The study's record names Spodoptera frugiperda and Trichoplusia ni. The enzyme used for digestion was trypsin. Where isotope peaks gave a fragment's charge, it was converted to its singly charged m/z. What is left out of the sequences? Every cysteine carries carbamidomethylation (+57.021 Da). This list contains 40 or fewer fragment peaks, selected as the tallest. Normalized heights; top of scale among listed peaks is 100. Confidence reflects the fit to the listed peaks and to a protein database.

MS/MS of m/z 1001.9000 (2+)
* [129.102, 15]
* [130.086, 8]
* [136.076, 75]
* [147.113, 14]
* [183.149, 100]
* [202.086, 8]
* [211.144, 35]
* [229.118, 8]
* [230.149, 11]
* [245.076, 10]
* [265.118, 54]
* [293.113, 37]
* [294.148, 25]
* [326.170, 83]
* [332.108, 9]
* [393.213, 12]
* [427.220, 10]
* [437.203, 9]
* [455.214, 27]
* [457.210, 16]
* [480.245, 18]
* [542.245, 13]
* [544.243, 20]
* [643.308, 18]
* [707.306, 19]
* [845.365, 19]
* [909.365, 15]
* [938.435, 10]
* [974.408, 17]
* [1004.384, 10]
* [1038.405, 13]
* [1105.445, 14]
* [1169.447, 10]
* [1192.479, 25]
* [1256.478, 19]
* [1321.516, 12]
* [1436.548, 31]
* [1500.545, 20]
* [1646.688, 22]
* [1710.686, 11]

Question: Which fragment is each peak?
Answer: 129.102 [y1-H2O], 130.086 [y1-NH3], 136.076 [imm Y], 147.113 [y1], 230.149 [y2-CH4SO], 265.118 [a2], 293.113 [b2], 294.148 [y2], 326.170 [int. PLD], 332.108 [int. DES], 393.213 [y3-CH4SO], 455.214 [int. EPLD], 457.210 [y3], 480.245 [y4-CH4SO], 542.245 [int. PLDES], 544.243 [y4], 643.308 [y5-CH4SO], 707.306 [y5], 845.365 [y7-CH4SO], 909.365 [y7], 974.408 [y8-CH4SO], 1038.405 [y8], 1105.445 [y9-CH4SO], 1169.447 [y9], 1192.479 [y10-CH4SO], 1256.478 [y10], 1321.516 [y11-CH4SO], 1436.548 [y12-CH4SO], 1500.545 [y12], 1646.688 [y14-CH4SO], 1710.686 [y14]

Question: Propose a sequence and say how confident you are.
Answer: YEPLDESMESDYSYM[Oxidation]K (confidence 99%)